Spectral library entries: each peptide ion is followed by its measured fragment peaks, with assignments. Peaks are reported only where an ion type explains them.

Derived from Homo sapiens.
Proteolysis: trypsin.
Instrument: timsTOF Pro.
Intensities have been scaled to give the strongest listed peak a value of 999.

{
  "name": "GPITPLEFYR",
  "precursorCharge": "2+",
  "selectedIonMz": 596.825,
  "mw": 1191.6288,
  "peaks": [[240.169, 17, "a3+"], [250.157, 18, "b3-H2O+"], [268.168, 22, "b3+"], [312.192, 24, "int. PIT"], [338.184, 24, "y2+"], [340.187, 33, "int. PLE"], [341.219, 32, "a4+"], [351.207, 47, "b4-H2O+"], [369.216, 105, "b4+"], [412.720, 37, "y6++"], [463.244, 40, "y7++"], [485.254, 37, "y3+"], [568.312, 15, "y9++"], [568.810, 17, "y9++ isotope"], [587.820, 17, "prec-H2O++"], [588.303, 22, "prec-NH3++"], [614.295, 71, "y4+"], [650.322, 12, "int. PLEFY"], [727.380, 97, "y5+"], [807.404, 36, "y6-NH3+"], [824.430, 999, "y6+"], [908.455, 20, "y7-NH3+"], [925.476, 345, "y7+"], [1020.552, 13, "y8-H2O+"], [1038.557, 109, "y8+"]]
}
ID confidence: 99%

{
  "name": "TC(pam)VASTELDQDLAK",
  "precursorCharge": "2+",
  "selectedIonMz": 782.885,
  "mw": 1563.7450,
  "peaks": [[276.104, 479, "b2+"], [375.169, 520, "b3+"], [393.210, 84, "y7-NH3++"], [428.215, 100, "int. QDLA"], [446.209, 471, "b4+"], [574.316, 183, "y5+"], [689.346, 395, "y6+"], [732.354, 77, "y13++"], [773.871, 128, "prec-H2O++"], [774.379, 231, "prec-H2O++ isotope"], [802.428, 338, "y7+"], [931.476, 402, "y8+"], [1032.520, 436, "y9+"], [1119.552, 566, "y10+"], [1172.579, 126, "y11-H2O+"], [1190.586, 999, "y11+"], [1289.656, 336, "y12+"]]
}
ID confidence: 99%